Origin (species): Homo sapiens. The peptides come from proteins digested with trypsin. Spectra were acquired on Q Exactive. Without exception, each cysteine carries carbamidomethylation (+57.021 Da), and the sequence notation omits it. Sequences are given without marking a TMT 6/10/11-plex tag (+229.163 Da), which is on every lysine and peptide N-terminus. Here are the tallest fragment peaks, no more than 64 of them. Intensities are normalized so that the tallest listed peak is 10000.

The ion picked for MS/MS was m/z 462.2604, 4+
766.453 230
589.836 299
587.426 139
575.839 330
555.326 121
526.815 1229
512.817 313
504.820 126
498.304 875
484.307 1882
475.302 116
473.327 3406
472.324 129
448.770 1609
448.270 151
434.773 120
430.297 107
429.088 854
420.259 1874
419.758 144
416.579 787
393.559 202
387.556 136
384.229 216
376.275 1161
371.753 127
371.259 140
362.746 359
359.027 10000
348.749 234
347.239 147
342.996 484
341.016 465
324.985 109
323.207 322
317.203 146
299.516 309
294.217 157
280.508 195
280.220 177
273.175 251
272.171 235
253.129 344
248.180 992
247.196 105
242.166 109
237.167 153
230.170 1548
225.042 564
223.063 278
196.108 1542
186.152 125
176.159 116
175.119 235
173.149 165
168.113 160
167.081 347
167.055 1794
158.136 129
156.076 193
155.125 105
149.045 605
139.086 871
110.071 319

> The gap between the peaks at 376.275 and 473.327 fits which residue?
For a gap of 97.052, the match is proline (P), with residue mass 97.053.

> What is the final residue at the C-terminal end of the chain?
Lysine (K)

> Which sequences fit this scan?
KDHNVGS(ph)PPK [98%]

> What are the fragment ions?
376.275 is y1 +K, 473.327 is y2 +P, 237.167 is y2++, 587.426 is b1 +K, 294.217 is b1++, 420.259 is b3++ +DH, 280.508 is b3+++, 526.815 is b5++ +NV, 555.326 is b6++ +G, 589.836 is b7-H3PO4++, 110.071 is H immonium, 230.170 is cleaved tag

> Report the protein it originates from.
Bridge-like lipid transfer protein family member 3B (BLTP3B, A0JNW5), residues 408 to 417.